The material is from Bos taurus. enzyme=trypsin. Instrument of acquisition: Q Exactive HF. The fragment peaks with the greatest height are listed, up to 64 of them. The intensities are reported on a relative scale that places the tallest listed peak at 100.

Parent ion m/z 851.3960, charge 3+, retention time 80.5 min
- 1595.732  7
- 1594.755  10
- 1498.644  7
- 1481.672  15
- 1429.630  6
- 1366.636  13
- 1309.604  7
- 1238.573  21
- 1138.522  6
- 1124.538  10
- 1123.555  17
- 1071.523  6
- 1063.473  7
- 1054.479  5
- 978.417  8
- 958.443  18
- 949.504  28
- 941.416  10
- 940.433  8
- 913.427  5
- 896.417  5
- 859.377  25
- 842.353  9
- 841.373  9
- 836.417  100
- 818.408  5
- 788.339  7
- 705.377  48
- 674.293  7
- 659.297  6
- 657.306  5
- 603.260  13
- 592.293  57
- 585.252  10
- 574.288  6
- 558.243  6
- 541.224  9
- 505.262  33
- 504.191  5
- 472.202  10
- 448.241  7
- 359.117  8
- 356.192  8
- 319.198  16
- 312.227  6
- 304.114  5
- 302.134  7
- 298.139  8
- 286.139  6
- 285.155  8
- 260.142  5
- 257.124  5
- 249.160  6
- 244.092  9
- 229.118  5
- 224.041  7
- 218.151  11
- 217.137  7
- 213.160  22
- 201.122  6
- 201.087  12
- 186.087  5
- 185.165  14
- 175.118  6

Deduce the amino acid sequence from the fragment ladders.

The neutral mass is 2551.166 Da for the 3+ precursor at m/z 851.3960.

y series read C-terminus first; origin at water plus a proton (19.018):
y2 218.151: +199.133 = possibly A + K (order not shown)
y3 319.198: +101.047 = T
y4 448.241: +129.043 = E
y5 505.262: +57.021 = G
y6 592.293: +87.031 = S
y7 705.377: +113.084 = L/I
y8 836.417: +131.040 = M
y9 949.504: +113.087 = L/I
y10 1123.555: +174.051 = C(+71.04)
y11 1238.573: +115.018 = D
y12 1309.604: +71.031 = A
y13 1366.636: +57.032 = G
y14 1481.672: +115.036 = D
y15 1594.755: +113.083 = L/I
Remainder from the last y ion to MH+: 957.42 = an unassigned stretch

b ladder as read from the N-terminus, with a proton (1.007) as the base:
b2 201.087: +200.080 = possibly A + E (order not shown)
b3 302.134: +101.047 = T
b5 504.191: +202.057 = possibly D + S (order not shown)
b6 603.260: +99.069 = V
b7 674.293: +71.033 = A
b8 788.339: +114.046 = N
b9 859.377: +71.038 = A
b10 958.443: +99.066 = V
b11 1071.523: +113.080 = L/I
b? 1429.630: +358.107 = an unassigned stretch

Combined: <gap 200.080>T<gap 202.057>VANAVLDGADC[+71.0371]LMLSGET<gap 199.133>. These steps give only the mass of each gap. L stands for leucine or isoleucine, which have the same mass.

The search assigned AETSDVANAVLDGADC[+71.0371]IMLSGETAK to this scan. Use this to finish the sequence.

AE weighs 200.080, for the gap of 200.080.
SD weighs 202.059, for the gap of 202.057.
AK weighs 199.132, for the gap of 199.133.
Peptide mass: 2551.178 Da (calculated).

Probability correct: 99%
Assigned peaks: 218.151 -> y2, 319.198 -> y3, 448.241 -> y4, 505.262 -> y5, 592.293 -> y6, 705.377 -> y7, 836.417 -> y8, 949.504 -> y9, 1123.555 -> y10, 1238.573 -> y11, 1309.604 -> y12, 1366.636 -> y13, 1481.672 -> y14, 1594.755 -> y15, 201.087 -> b2, 302.134 -> b3, 504.191 -> b5, 603.260 -> b6, 674.293 -> b7, 788.339 -> b8, 859.377 -> b9, 958.443 -> b10, 1071.523 -> b11, 1429.630 -> b15, 201.122 -> y2-NH3, 574.288 -> y6-H2O, 818.408 -> y8-H2O, 585.252 -> b6-H2O, 841.373 -> b9-H2O, 842.353 -> b9-NH3, 940.433 -> b10-H2O, 941.416 -> b10-NH3, 185.165 -> internal-VL-CO, 186.087 -> internal-AN, 213.160 -> internal-VL, 229.118 -> internal-LD, 244.092 -> internal-DGA, 257.124 -> internal-ANA, 285.155 -> internal-VAN, 286.139 -> internal-DVA, 304.114 -> internal-TSD, 356.192 -> internal-VANA, 359.117 -> internal-DGAD